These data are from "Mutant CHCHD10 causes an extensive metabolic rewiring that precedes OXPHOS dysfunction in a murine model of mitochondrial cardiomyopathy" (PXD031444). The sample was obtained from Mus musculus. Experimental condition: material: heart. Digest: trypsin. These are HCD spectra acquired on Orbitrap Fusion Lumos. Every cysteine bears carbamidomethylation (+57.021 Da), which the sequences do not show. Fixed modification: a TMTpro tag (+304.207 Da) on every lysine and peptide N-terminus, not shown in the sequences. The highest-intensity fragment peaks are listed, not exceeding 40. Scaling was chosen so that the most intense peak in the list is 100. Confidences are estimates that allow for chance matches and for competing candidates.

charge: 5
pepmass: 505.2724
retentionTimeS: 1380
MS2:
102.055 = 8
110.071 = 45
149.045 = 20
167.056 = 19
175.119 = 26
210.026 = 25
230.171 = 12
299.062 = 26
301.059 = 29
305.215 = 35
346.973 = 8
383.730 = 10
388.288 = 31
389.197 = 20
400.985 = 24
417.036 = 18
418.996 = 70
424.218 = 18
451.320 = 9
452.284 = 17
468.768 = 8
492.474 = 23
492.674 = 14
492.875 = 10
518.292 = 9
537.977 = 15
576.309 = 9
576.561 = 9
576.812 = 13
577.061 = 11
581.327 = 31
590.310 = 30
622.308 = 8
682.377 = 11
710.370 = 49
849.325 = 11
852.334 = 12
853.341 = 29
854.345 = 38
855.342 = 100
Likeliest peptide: FEEHKNEKDM[Oxidation]MR (0.50); FEEHKNEKDMM[Oxidation]R (0.45)
These differ only in where the modification sits.
Protein: NADH dehydrogenase [ubiquinone] 1 beta subcomplex subunit 9 (Ndufb9, Q9CQJ8)
Protein's organism: Mus musculus
Labelled peaks for the first candidate: 102.055 -> immonium E; 110.071 -> immonium H; 175.119 -> y1; 305.215 -> tag ion; 389.197 -> y3-CH4SO; 424.218 -> b4++; 452.284 -> b1; 492.474 -> precursor-CH4SO^5; 492.674 -> precursor-CH4SO^5 iso1; 492.875 -> precursor-CH4SO^5 iso2; 581.327 -> b2; 590.310 -> y7-CH4SO++; 622.308 -> y7++; 682.377 -> a3; 710.370 -> b3